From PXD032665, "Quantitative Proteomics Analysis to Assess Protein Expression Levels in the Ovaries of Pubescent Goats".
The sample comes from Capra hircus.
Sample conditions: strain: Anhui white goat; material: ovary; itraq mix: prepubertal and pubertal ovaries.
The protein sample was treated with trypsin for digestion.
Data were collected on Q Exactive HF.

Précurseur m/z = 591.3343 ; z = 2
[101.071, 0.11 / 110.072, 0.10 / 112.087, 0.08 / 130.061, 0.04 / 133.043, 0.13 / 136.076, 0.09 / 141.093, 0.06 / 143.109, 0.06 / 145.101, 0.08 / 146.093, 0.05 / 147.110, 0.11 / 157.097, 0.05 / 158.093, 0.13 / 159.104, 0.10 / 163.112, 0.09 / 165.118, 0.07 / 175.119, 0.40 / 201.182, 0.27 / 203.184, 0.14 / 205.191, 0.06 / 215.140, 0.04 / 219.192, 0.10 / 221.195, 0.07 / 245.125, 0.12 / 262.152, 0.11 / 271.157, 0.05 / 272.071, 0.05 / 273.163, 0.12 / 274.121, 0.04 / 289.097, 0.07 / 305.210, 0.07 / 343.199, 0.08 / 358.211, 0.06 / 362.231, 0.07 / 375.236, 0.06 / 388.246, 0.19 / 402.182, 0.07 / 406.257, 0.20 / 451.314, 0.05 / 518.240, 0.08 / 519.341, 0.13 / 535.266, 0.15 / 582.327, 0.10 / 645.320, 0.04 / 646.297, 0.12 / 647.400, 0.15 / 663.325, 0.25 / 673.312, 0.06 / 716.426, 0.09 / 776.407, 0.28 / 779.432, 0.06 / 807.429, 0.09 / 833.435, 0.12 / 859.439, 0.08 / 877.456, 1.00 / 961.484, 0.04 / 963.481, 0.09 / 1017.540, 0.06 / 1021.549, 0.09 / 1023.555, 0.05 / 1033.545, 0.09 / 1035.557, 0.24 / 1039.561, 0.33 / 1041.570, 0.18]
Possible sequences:
1. [+304.2054]-TIQC[+57.0215]LSR (high, 99%)
Modifications: an iTRAQ 8-plex tag on the N-terminus and carbamidomethylation on C4
Mass error: -0.0 ppm
Backbone bonds with an ion: 6 of 6
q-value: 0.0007
Residues the ladder does not order: none
Annotated peaks:
101.071  Q immonium
112.087  R-NH3 immonium
133.043  C(cam) immonium
158.093  y1-NH3
175.119  y1
245.125  y2-NH3
262.152  y2
305.210  cleaved tag
358.211  y3-NH3
375.236  y3
402.182  internal IQC[+57.0215]
406.257  b1
518.240  y4-NH3
519.341  b2
535.266  y4
582.327  p-H2O++
645.320  y5-H2O
646.297  y5-NH3
647.400  b3
663.325  y5
776.407  y6
807.429  b4